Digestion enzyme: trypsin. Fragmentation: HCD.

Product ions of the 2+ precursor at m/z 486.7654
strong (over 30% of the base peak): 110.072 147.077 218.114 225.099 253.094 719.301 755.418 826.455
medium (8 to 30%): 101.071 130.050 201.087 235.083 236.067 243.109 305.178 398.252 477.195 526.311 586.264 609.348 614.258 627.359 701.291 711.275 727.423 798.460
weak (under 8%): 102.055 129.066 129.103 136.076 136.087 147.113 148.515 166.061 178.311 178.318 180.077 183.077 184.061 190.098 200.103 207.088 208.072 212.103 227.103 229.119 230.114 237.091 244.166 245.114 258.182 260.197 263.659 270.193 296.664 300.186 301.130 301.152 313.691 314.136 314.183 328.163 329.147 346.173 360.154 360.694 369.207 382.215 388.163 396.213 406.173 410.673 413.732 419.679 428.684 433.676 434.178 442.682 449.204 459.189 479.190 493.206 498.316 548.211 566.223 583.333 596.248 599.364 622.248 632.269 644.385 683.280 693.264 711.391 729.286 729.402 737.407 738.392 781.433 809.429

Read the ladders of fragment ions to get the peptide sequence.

Charge 2+ and m/z 486.7654 put the neutral mass of the precursor at 971.516 Da.

For the y series, read from the C-terminus and start from water plus a proton (19.018):
y1 147.077: +128.059 = Q
y2 218.114: +71.037 = A
y3 346.173: +128.059 = Q
Spacing between the final y ion and MH+: 626.35 = an unresolved gap

b-ion ladder, read starting at the N-terminus, from a single proton (1.007):
b2 270.193: +269.186 = tentatively L/I + R, order unknown
b3 398.252: +128.059 = Q
b4 526.311: +128.059 = Q
b5 627.359: +101.048 = T
b6 755.418: +128.059 = Q
b7 826.455: +71.037 = A
The whole peptide (MH+ - H2O) lies 128.06 above the last b ion, matching Q

So far the sequence reads <gap 269.186>QQTQAQ, with masses in place of the unread parts.

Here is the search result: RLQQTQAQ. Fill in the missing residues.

269.186 Da is RL, whose residues add up to 269.185.
Calculated mass 971.515 Da; observed 971.516 Da.

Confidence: firm, 99%
Fragment ions: 101.071 = imm(Q), 129.066 = y1-H2O, 130.050 = y1-NH3, 147.077 = y1, 200.103 = y2-H2O, 201.087 = y2-NH3, 218.114 = y2, 263.659 = b4++, 270.193 = b2, 301.152 = internal TQA, 305.178 = b5-H2O++, 314.183 = b5++, 328.163 = y3-H2O, 329.147 = y3-NH3, 346.173 = y3, 369.207 = b6-H2O++, 398.252 = b3, 413.732 = b7++, 498.316 = a4, 526.311 = b4, 599.364 = a5, 609.348 = b5-H2O, 627.359 = b5, 727.423 = a6, 737.407 = b6-H2O, 738.392 = b6-NH3, 755.418 = b6, 798.460 = a7, 809.429 = b7-NH3, 826.455 = b7